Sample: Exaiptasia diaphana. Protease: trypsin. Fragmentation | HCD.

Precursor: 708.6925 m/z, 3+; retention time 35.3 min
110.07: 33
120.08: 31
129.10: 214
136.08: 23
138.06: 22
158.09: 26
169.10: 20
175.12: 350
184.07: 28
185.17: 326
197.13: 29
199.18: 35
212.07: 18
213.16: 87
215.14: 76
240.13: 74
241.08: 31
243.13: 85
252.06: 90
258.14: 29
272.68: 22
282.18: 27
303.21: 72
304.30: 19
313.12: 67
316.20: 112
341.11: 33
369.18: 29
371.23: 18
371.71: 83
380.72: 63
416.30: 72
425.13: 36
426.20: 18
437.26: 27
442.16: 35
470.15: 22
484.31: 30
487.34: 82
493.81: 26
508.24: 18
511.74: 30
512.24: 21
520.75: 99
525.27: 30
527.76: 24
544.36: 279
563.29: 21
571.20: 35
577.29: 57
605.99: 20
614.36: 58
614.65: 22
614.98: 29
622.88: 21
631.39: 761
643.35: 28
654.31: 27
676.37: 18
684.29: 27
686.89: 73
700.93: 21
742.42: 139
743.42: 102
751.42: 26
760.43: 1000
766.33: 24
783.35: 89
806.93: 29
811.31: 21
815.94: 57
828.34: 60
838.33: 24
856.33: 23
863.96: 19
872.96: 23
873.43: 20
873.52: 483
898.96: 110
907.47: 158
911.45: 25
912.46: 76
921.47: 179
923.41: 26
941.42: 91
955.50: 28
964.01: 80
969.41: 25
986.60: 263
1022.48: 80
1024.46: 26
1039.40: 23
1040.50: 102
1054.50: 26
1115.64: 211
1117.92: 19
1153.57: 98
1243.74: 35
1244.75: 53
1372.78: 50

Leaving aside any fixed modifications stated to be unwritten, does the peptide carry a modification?
Yes, this peptide has phosphorylation on S3.

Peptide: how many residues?
Its length is 18 residues.

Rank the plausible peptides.
VLS[Phospho]NEEEKELIESGALKR (confidence 99%)

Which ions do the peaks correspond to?
y1-NH3 at 158.09; y1 at 175.12; a2 at 185.17; b2 at 213.16; EL-CO internal at 215.14; EK-H2O internal at 240.13; EL internal at 243.13; EK internal at 258.14; y5++ at 272.68; b3-H3PO4 at 282.18; y2 at 303.21; y6++ at 316.20; KEL internal at 371.23; y7-H2O++ at 371.71; y7++ at 380.72; y3 at 416.30; y8++ at 437.26; KELI internal at 484.31; y4 at 487.34; y9++ at 493.81; b9-H3PO4++ at 520.75; b5-H3PO4 at 525.27; y5 at 544.36; b10-H3PO4++ at 577.29; y6-NH3 at 614.36; y6 at 631.39; b6-H3PO4 at 654.31; y12++ at 686.89; y7-H2O at 742.42; y13++ at 751.42; y7 at 760.43; b7-H3PO4 at 783.35; y14-H2O++ at 806.93; y14++ at 815.94; y15-H2O++ at 863.96; y15++ at 872.96; y8 at 873.52; y16-H3PO4++ at 907.47; b8-H3PO4 at 911.45; y17-H3PO4++ at 964.01; y9 at 986.60; b9-H3PO4 at 1040.50; y10 at 1115.64; b10-H3PO4 at 1153.57; y11 at 1243.74; y11 isotope at 1244.75; y12 at 1372.78

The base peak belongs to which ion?
The peak at m/z 760.43 is y7: the last 7 residues (ESGALKR), charge 1+.